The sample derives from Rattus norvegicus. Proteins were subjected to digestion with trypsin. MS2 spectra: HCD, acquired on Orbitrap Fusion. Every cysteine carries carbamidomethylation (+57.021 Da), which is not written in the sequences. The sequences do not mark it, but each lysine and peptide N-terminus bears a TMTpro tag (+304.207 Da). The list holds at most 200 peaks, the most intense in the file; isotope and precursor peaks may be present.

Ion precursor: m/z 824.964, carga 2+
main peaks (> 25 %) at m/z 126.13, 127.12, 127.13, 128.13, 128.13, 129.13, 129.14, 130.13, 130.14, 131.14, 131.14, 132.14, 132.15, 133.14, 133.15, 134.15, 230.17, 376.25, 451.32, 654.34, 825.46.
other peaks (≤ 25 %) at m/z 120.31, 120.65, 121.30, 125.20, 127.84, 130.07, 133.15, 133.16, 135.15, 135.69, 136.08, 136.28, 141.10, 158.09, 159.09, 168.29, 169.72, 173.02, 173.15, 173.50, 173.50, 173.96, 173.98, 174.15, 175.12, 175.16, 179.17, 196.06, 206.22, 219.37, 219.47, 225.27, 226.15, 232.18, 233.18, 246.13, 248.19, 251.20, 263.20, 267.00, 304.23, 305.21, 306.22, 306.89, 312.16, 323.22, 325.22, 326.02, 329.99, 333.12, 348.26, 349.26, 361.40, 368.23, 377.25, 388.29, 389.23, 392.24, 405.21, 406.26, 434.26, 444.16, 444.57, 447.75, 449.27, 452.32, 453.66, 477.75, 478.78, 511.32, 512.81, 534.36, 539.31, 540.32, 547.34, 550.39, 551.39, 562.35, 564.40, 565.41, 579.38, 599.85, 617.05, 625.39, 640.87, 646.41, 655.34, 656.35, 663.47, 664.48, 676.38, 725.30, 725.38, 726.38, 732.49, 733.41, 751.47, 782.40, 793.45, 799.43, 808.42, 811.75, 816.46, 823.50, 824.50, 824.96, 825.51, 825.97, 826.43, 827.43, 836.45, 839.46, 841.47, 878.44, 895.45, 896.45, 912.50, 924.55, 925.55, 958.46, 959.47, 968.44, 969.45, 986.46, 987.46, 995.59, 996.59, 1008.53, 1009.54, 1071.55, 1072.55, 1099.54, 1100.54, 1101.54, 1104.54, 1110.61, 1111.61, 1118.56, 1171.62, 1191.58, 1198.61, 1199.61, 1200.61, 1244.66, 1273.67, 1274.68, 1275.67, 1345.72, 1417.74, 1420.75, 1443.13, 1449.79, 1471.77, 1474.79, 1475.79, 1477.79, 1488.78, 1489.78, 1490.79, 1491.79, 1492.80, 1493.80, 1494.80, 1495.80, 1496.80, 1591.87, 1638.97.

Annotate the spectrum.
m/z 451.32: y1 +K
m/z 550.39: y2 +V
m/z 663.47: y3 +L
m/z 924.55: y5 +TC
m/z 995.59: y6 +A
m/z 1110.61: y7 +D
m/z 1273.67: y8 +Y
m/z 376.25: b1 +A
m/z 539.31: b2 +Y
m/z 654.34: b3 +D
m/z 725.38: b4 +A
m/z 986.46: b6 +TC
m/z 1099.54: b7 +L
m/z 1198.61: b8 +V
m/z 808.42: b5-H2O
m/z 968.44: b6-H2O
m/z 348.26: a1
m/z 511.32: a2
m/z 958.46: a6
m/z 1071.55: a7
m/z 824.96: parent(2+)
m/z 333.12: int(ATC)
m/z 136.08: immonium Y
m/z 305.21: tag ion
m/z 126.13: tag reporter
m/z 127.12: tag reporter
m/z 127.13: tag reporter
m/z 128.13: tag reporter
m/z 128.13: tag reporter
m/z 129.13: tag reporter
m/z 129.14: tag reporter
m/z 130.13: tag reporter
m/z 130.14: tag reporter
m/z 131.14: tag reporter
m/z 131.14: tag reporter
m/z 132.14: tag reporter
m/z 132.15: tag reporter
m/z 133.14: tag reporter
m/z 133.15: tag reporter
m/z 133.15: tag reporter
m/z 133.16: tag reporter
m/z 134.15: tag reporter
m/z 135.15: tag reporter
m/z 306.22: tag ion iso1
m/z 349.26: a1 iso1
m/z 377.25: b1 iso1
m/z 452.32: y1 iso1
m/z 540.32: b2 iso1
m/z 551.39: y2 iso1
m/z 655.34: b3 iso1
m/z 656.35: b3 iso2
m/z 664.48: y3 iso1
m/z 726.38: b4 iso1
m/z 969.45: b6-H2O iso1

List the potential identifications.
AYDATCLVK
Conf.: near certain

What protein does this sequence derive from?
S-formylglutathione hydrolase (Esd, B0BNE5), residues 201 to 209.

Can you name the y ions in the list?
y1, y2, y3, y5, y6, y7 and y8.